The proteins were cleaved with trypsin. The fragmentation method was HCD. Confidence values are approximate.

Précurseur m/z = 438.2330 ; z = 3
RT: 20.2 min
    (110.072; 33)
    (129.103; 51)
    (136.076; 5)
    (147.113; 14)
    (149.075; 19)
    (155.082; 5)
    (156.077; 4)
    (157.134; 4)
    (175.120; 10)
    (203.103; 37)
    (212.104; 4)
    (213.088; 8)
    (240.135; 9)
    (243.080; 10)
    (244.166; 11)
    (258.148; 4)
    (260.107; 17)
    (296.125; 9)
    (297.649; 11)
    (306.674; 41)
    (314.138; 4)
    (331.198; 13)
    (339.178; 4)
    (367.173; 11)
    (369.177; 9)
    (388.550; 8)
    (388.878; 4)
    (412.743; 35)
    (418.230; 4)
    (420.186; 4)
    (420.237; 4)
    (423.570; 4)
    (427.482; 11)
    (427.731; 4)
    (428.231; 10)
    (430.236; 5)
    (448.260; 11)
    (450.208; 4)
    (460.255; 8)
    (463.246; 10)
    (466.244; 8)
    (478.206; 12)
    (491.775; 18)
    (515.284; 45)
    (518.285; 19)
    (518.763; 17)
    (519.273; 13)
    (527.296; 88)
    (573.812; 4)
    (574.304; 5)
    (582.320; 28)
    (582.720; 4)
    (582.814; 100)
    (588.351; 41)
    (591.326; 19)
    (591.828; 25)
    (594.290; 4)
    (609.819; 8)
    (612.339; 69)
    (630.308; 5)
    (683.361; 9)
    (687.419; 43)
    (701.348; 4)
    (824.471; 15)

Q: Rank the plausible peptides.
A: MQASAHVTRPSK 99%

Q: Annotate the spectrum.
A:
* 110.07 = immonium H
* 129.10 = y1-H2O+
* 147.11 = y1+
* 243.08 = b2-NH3+
* 260.11 = b2+
* 331.20 = y3+
* 367.17 = ASAH internal
* 412.74 = y7++
* 448.26 = y8++
* 491.78 = y9++
* 518.29 = y10-H2O++
* 527.30 = y10++
* 582.32 = y11-H2O++
* 582.81 = y11-NH3++
* 588.35 = y5+
* 591.33 = y11++
* 591.83 = y11++ isotope
* 687.42 = y6+
* 824.47 = y7+

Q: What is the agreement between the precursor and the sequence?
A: That is an error of +4.1 ppm, since the calculated m/z is 438.2312.

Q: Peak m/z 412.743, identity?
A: Ion y7++ is the peak at m/z 412.743: the last 7 residues (HVTRPSK), charge 2+.